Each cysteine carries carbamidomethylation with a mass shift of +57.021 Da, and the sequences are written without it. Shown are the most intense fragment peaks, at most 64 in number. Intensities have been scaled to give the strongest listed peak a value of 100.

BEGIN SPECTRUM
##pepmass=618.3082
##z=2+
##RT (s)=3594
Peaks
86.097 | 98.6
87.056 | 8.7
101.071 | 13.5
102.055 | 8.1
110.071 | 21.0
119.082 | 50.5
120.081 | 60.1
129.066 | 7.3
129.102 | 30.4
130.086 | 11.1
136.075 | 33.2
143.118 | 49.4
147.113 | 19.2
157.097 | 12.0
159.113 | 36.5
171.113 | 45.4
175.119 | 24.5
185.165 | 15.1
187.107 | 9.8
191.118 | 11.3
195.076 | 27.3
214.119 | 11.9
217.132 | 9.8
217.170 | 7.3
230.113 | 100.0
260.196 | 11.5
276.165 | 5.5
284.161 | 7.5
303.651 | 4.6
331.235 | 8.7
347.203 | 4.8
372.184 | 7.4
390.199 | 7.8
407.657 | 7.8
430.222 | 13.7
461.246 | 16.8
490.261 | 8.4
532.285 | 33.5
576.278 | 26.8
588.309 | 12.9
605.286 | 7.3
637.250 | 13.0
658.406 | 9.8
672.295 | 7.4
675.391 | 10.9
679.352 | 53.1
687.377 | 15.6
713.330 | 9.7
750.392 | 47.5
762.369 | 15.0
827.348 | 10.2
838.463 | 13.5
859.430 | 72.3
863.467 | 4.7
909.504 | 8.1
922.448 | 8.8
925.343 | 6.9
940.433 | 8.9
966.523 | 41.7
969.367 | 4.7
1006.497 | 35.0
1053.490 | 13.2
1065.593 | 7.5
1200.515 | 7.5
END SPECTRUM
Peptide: TQFPSVWQDK
Confidence: secure, 99%
Modifications: none | Chemical formula: C57H82N14O17 | Calculated monoisotopic mass: 1234.5982 Da | Precursor mass error: +2.9 ppm | Bond coverage: 5 of 9 | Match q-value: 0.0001 | Protein match: DEAD/DEAH box helicase (IGS65_001650, A0AAX1K342) | Residues: 3-12 | Protein's organism: Streptococcus mutans | Measured neutral mass: 1234.602 Da | Residues the ladder does not order: T1-Q2, P4-V6, Q8-D9
Peaks accounted for: 101.071 = Imm-Q; 120.081 = Imm-F; 129.102 = y1-H2O+; 130.086 = y1-NH3+; 147.113 = y1+; 230.113 = b2+; 284.161 = internal PSV; 372.184 = y3-H2O+; 390.199 = y3+; 430.222 = y7++; 576.278 = y4+; 713.330 = internal PSVWQD; 859.430 = y7+; 1006.497 = y8+
Further peaks fit a co-eluting peptide: GLVGAYNSTILK/2 at m/z 618.35, with 171.113 = b2+; 260.196 = y2+; 838.463 = y7+; 909.504 = y8+; 966.523 = y9+; 1065.593 = y10+

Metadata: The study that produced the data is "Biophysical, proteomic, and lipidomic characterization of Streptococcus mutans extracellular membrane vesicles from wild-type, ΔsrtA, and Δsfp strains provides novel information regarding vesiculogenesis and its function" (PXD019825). Material from Streptococcus mutans serotype C was analysed. The protease here was trypsin. Instrument for these spectra: Q Exactive HF.